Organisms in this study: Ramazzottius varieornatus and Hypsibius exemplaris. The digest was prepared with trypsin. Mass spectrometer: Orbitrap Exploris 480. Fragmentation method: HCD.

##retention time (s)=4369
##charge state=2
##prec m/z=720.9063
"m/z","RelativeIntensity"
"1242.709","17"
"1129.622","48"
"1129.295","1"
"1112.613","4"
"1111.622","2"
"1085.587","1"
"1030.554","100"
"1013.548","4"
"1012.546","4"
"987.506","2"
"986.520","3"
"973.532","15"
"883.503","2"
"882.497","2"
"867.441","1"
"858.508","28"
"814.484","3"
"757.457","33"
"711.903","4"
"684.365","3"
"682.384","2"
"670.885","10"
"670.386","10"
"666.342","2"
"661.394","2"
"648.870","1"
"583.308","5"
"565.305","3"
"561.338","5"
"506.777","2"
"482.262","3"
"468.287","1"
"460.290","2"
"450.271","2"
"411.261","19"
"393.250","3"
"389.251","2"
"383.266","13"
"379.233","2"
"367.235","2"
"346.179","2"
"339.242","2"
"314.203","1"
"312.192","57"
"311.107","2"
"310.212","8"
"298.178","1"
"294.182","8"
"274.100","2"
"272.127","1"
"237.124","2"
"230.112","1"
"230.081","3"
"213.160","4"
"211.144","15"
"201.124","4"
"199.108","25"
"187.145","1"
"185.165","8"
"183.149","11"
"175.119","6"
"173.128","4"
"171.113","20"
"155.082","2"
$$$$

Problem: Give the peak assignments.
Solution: {"171.113": "a2", "173.128": "int. VT-CO", "175.119": "y1", "183.149": "int. PL-CO", "185.165": "int. LV-CO", "199.108": "b2", "201.124": "int. VT", "211.144": "int. PL", "213.160": "int. LV", "272.127": "int. VGD", "294.182": "b3-H2O", "298.178": "int. TPV", "310.212": "int. PLV", "312.192": "b3", "367.235": "int. PLVG", "379.233": "y7²⁺", "383.266": "a4", "389.251": "y3", "393.250": "b4-H2O", "411.261": "b4", "450.271": "b5-H2O", "460.290": "y4", "468.287": "b5", "482.262": "int. PLVGD", "506.777": "y10-H2O²⁺", "561.338": "y5", "583.308": "b6", "666.342": "b7-H2O", "670.386": "y13²⁺", "670.885": "y13²⁺ 13C", "711.903": "parent-H2O²⁺", "757.457": "y7", "858.508": "y8", "973.532": "y9", "1012.546": "y10-H2O", "1013.548": "y10-H2O 13C", "1030.554": "y10", "1111.622": "y11-H2O", "1129.622": "y11", "1242.709": "y12"}

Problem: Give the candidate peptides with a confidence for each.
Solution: {"TPLVGDTPVTATIR": "very high"}

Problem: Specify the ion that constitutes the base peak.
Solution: Identity of m/z 1030.554: y10 - the last 10 residues (GDTPVTATIR), charge 1+.

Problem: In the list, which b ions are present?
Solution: b2, b3, b4, b5 and b6.

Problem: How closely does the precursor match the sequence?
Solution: theoretical_mz=720.9065; error=-0.2 ppm.